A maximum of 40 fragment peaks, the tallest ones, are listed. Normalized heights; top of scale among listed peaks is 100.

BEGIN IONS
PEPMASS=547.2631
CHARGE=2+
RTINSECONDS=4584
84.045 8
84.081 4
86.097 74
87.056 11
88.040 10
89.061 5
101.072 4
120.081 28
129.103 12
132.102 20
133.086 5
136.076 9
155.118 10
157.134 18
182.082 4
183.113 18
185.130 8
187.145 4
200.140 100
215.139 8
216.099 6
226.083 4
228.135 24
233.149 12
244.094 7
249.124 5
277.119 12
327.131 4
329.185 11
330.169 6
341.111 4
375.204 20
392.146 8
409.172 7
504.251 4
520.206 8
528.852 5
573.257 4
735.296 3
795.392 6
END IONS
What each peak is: Imm-E-H2O = 84.05, Imm-L/I = 86.10, a1 = 87.06, Imm-D = 88.04, Imm-Q = 101.07, Imm-F = 120.08, y1 = 132.10, a2 = 200.14, y2-H2O = 215.14, int NT = 216.10, b2 = 228.14, y2 = 233.15, int DQ = 244.09, int FE-CO = 249.12, int FE = 277.12, y3-H2O = 329.19, y3-NH3 = 330.17, b3 = 375.20, int FED = 392.15, b4 = 504.25, int FEDQ = 520.21, y5-NH3 = 573.26
Match: NLFEDQNTL
Confidence: 98%
Next best: n/a
Mods: none | Molecular formula: C47H72N12O18 | Theoretical neutral mass: 1092.5088 Da | From protein: Exportin-2 (CSE1L, P55060) | Observed mass: 1092.512 Da | Order not shown by the fragments: N1-L2, D5-N7

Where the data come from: The sample derives from Homo sapiens. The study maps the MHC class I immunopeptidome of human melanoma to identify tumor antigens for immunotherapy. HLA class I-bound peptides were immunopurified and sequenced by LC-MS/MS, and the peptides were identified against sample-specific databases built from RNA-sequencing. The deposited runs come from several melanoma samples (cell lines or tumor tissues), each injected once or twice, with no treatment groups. The sample: extract: MHC class I immunoprecipitated peptides. These peptides were analyzed without prior protease digestion. For these measurements the instrument was orbitrap.